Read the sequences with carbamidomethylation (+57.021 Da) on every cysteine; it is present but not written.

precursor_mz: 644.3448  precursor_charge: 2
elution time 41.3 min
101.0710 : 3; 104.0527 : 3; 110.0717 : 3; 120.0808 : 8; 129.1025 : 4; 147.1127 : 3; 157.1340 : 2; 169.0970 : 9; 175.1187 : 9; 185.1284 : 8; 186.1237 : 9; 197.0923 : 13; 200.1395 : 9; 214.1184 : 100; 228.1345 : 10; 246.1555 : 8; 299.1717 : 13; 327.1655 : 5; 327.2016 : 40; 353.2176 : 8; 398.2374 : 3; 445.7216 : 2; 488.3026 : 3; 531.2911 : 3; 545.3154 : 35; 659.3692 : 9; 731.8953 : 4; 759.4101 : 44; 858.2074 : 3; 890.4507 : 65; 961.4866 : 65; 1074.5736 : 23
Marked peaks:
y1 +R: 175.1187
y2 +A: 246.1555
y4 +GK[GG]: 545.3154
y6 +DV: 759.4101
y7 +M: 890.4507
y8 +A: 961.4866
y9 +L: 1074.5736
b2 +VN: 214.1184
b3 +L: 327.2016
b4 +A: 398.2374
b2-NH3: 197.0923
a2: 186.1237
LA-CO internal: 157.1340
LA internal: 185.1284
NL-CO internal: 200.1395
NL internal: 228.1345
NLA internal: 299.1717
imm(M): 104.0527
Candidate peptides:
  VNLAMDVGK[GG]AR: 99%
Formula: C53H94N18O17S; Monoisotopic mass: 1286.6765 Da; Matched intensity: 88%; Bonds covered: 7 of 10; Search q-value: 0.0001; Protein: Pyruvate kinase PKM (Pkm, P52480); Location: 490-500; Residues whose order the peaks leave open: V1-N2, D6-V7, G8-K9

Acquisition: Sample from Mus musculus. Recorded for this sample: material: macrophages; treatment: lipopolysaccharide; extract: K-ε-GG ubiquitin remnant peptide enrichment. Peptides were generated by digestion with trypsin. Mass spectrometer Q Exactive, fragmentation HCD.